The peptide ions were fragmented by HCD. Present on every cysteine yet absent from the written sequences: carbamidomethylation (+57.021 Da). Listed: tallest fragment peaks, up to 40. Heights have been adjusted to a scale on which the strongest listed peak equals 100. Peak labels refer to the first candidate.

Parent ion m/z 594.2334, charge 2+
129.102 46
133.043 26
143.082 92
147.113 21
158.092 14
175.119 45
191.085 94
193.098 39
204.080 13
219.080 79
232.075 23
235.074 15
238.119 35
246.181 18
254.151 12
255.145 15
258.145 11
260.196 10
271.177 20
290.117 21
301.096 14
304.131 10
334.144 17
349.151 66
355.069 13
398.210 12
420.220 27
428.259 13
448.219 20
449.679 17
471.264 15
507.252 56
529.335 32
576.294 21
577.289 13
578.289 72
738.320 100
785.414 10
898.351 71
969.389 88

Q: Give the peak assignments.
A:
- 738.32: y7
- 191.09: a2
- 969.39: y9
- 219.08: b2
- 578.29: y6
- 898.35: y8
- 507.25: y5
- 175.12: y1
- 420.22: y4
- 133.04: immonium C(cam)
- 232.08: int AC
- 290.12: b3
- 449.68: y8++
- 158.09: y1-NH3
- 204.08: int AC-CO

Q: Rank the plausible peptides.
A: SMACCASGSTR
Confidence: 99%